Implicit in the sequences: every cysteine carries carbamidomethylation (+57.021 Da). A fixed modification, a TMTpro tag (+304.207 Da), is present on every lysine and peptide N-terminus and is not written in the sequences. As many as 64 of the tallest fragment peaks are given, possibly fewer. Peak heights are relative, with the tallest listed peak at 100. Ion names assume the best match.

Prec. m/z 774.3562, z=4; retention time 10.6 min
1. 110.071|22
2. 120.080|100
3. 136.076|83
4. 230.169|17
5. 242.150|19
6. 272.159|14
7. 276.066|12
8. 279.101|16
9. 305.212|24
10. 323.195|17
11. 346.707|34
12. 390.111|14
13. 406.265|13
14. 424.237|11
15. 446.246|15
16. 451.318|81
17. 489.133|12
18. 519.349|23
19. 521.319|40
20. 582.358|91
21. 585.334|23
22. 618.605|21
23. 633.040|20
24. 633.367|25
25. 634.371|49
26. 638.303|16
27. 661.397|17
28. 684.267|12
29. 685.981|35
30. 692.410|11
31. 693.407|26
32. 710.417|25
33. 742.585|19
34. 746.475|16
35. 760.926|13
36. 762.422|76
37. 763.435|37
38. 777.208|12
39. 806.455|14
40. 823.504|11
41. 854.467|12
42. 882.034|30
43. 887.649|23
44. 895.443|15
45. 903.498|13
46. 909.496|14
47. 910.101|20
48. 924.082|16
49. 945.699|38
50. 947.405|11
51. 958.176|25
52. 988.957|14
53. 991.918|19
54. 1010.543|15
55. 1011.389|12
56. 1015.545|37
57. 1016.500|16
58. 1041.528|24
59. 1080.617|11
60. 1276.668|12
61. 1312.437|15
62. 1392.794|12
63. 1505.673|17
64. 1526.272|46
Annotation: 451.318 y1, 582.358 y2, 710.417 y3, 823.504 y4, 947.405 y13^2+, 519.349 b2, 634.371 b3, 762.422 b4, 909.496 b5, 692.410 y3-H2O, 120.080 immonium F, 136.076 immonium Y, 305.212 tag ion
Peptide: TIDQFEYDGCDNCDAYLQMK
Confidence: 99%
Other contenders: none
Modifications: only the fixed ones | Chemical formula: C120[13C]14H202N28[15N]4O45S3 | Error: -1.9 ppm | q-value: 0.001 | Organism: Homo sapiens

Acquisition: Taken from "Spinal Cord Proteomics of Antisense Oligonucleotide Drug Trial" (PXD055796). Source organism: Homo sapiens. The sample: run type: fraction series; material: spinal cord tissue; extract: high-pH reversed-phase peptide fraction; fraction: 57. Enzymatic digestion was performed using trypsin. The mass spectrometer used was Orbitrap Astral, with HCD as the fragmentation method.